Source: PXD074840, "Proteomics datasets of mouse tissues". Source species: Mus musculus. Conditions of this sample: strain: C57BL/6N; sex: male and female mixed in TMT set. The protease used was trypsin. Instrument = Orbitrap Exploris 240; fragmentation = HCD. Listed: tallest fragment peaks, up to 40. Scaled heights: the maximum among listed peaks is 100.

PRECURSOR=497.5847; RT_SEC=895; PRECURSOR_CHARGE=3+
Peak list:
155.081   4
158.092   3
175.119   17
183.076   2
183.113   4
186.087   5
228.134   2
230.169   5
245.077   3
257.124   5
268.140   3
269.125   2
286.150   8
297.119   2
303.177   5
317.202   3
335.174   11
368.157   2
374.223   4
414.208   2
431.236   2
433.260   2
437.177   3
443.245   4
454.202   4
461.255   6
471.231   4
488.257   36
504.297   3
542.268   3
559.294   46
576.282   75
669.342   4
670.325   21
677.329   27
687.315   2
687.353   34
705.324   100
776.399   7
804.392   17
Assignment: [TMT6plex]-SGSDEVQAGQQR [almost certain, 99%]
PTMs: a TMT 6/10/11-plex tag on the N-terminus
Formula: C56[13C]4H100N19[15N]O24
Theoretical neutral mass: 1489.7324 Da
Mass error: -0.1 ppm
Species: Mus musculus
Neutral mass: 1489.732 Da
Residues whose order the peaks leave open: none
Peak assignments:
175.119 y1
303.177 y2
431.236 y3
488.257 y4
559.294 y5
687.353 y6
317.202 b1
374.223 b2
461.255 b3
576.282 b4
705.324 b5
804.392 b6
158.092 y1-17
286.150 y2-17
414.208 y3-17
471.231 y4-17
542.268 y5-17
670.325 y6-17
443.245 b3-18
687.315 b5-18
433.260 a3
677.329 a5
776.399 a6
186.087 GQ internal
228.134 VQ internal
245.077 DE internal
257.124 QQ internal
230.169 tag ion